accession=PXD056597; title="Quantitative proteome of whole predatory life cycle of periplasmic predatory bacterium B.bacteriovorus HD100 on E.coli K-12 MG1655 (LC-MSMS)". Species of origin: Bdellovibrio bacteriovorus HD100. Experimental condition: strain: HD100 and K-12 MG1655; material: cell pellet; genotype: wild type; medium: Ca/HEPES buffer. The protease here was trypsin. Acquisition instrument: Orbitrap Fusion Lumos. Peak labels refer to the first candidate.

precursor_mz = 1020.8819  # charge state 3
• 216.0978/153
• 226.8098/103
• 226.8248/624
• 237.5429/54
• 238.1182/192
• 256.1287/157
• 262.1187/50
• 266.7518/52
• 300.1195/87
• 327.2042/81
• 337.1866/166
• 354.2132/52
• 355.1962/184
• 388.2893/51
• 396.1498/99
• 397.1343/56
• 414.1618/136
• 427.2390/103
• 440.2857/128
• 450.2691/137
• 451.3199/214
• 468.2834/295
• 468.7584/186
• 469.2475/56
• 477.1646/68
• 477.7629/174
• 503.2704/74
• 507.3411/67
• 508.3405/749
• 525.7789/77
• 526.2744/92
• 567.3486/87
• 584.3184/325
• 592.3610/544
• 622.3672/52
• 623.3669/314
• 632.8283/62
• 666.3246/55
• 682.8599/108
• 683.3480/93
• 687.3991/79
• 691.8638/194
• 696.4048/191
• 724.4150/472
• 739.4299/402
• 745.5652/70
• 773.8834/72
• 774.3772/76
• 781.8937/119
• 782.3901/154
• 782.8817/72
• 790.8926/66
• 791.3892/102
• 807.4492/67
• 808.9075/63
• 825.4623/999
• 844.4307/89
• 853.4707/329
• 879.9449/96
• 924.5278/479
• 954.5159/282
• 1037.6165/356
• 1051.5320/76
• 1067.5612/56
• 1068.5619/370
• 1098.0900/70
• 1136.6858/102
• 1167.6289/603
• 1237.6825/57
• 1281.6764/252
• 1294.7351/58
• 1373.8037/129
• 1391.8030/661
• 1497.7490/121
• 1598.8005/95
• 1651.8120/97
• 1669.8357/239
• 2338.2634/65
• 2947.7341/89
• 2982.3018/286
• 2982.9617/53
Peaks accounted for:
451.32  y1
508.34  y2
623.37  y3
724.42  y4
825.46  y5
924.53  y6
1037.62  y7
1136.69  y8
1391.80  y11
696.40  y11++
592.36  b3
739.43  b4
853.47  b5
954.52  b6
1068.56  b7
1167.63  b8
1281.68  b9
1497.75  b11
1598.80  b12
1669.84  b13
807.45  y5-H2O
1373.80  y11-H2O
687.40  y11-H2O++
1051.53  b7-NH3
1651.81  b13-H2O
216.10  int NT
238.12  int PGT-H2O
256.13  int PGT
262.12  int FN
355.20  int PGTV
468.28  int PGTVL
567.35  int PGTVLV
Match: [+304.2071]-STVFNTNVNTDTAPGTVLVTTDGK[+304.2071]
P(correct): 99%
Elemental formula: C120[13C]14H220N30[15N]4O46 | Calculated monoisotopic mass: 3059.6272 Da | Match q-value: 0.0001 | Protein: Putative hemagglutinin/hemolysin-related protein (Bd0209, Q6MR86) | Position in protein: 893-916 | Protein's organism: Bdellovibrio bacteriovorus | Neutral mass: 3059.624 Da